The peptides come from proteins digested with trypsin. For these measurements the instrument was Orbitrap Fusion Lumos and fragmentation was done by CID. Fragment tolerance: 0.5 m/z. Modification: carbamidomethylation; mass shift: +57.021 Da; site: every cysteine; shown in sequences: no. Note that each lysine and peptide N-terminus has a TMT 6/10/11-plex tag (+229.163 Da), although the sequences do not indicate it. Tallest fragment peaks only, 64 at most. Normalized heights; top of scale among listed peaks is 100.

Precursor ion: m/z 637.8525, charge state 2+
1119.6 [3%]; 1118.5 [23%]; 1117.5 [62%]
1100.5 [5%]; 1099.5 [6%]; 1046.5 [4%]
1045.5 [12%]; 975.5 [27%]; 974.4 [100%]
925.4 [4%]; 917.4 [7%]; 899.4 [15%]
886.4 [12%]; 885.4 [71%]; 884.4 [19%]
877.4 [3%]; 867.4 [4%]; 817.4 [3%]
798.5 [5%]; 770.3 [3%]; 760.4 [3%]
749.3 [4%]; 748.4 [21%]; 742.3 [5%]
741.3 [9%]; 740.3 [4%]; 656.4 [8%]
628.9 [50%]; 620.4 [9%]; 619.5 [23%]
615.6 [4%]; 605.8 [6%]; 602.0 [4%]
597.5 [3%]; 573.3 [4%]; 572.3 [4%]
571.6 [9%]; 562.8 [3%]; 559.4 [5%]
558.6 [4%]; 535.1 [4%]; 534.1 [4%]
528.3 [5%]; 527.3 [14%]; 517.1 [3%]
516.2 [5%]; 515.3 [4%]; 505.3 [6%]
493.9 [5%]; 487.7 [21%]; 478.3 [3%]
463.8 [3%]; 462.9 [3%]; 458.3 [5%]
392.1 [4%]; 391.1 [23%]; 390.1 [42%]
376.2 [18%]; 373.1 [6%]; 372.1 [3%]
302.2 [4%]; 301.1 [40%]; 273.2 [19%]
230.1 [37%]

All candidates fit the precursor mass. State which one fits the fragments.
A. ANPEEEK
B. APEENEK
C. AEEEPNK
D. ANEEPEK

B; APEENEK. Matched b and y ions: 7 for A, 12 for B, 6 for C and 8 for D.

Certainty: almost certain
Annotated peaks: y1 376.2 | y2 505.3 | y3 619.5 | y4 748.4 | y5 877.4 | y6 974.4 | y6++ 487.7 | b1 301.1 | b3 527.3 | b4 656.4 | b5 770.3 | b6 899.4 | a1 273.2 | precursor-H2O++ 628.9 | b3 13C 528.3 | y3 13C 620.4 | y4 13C 749.3 | y6 13C 975.5